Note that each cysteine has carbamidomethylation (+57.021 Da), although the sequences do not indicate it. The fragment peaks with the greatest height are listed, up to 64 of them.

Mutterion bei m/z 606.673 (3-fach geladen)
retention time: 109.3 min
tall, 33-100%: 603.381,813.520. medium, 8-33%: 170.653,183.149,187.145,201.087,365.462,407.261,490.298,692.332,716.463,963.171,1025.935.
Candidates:
* VQESTFLAEPILTTLR, 90%
Chemical formula: C82H136N20O26 | Theoretical neutral mass: 1816.9935 Da | Bond coverage: 5 of 15 | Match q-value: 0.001
Fragment ions: [(201.087, "internal AE"), (407.261, "y7²⁺"), (490.298, "y4"), (603.381, "y5"), (692.332, "b6"), (716.463, "y6"), (813.520, "y7")]

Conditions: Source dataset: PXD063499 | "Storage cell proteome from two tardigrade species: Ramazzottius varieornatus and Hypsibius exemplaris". Organisms in this study: Ramazzottius varieornatus and Hypsibius exemplaris. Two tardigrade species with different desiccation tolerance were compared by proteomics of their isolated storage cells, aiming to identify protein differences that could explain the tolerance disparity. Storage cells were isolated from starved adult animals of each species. Conditions of this sample: material: storage cells; treatment: starved 48 h. For digestion, trypsin was used. The instrument was Orbitrap Exploris 480, and the fragmentation method was HCD.